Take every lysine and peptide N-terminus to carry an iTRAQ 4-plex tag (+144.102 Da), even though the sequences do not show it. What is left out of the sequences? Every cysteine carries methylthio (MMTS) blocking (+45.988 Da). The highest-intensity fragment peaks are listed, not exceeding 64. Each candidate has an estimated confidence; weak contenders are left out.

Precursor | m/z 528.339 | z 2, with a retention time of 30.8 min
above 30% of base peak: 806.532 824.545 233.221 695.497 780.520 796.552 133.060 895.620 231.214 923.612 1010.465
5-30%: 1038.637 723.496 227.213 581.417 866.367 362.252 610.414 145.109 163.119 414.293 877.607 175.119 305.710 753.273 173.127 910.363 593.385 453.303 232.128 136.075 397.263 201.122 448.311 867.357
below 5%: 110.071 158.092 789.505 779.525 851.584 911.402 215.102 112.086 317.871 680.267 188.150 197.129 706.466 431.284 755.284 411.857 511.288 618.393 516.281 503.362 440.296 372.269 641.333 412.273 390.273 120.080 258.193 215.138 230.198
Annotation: 133.060 (y1 +N), 232.128 (y2 +V), 258.193 (b1 +I), 414.293 (b2 +R), 610.414 (b4 +PV), 305.710 (b4++), 723.496 (b5 +L), 362.252 (b5++), 824.545 (b6 +T), 923.612 (b7 +V), 215.102 (y2-NH3), 397.263 (b2-NH3), 593.385 (b4-NH3), 706.466 (b5-NH3), 806.532 (b6-H2O), 453.303 (b7-H2O++), 230.198 (a1), 695.497 (a5), 796.552 (a6), 895.620 (a7), 173.127 (internal-TV-CO), 197.129 (internal-PV), 201.122 (internal-TV), 215.138 (internal-LT), 112.086 (imm. R-NH3), 145.109 (whole tag)
Peptide call: IRPVLTVN (98%)
Modified residues: only the fixed ones
Calculated mass: 1054.6621 Da
Matched intensity: 58%
Cleavages seen: 6 of 7
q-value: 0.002
Neutral mass: 1054.663 Da
Termini: one end was not made by the enzyme
Residues whose order the peaks leave open: P3-V4

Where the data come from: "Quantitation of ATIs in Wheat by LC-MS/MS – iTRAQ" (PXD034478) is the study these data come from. Species listed for the study: Triticum aestivum and Triticum turgidum subsp. durum. For digestion, trypsin was used. The measurements were made on Q Exactive HF.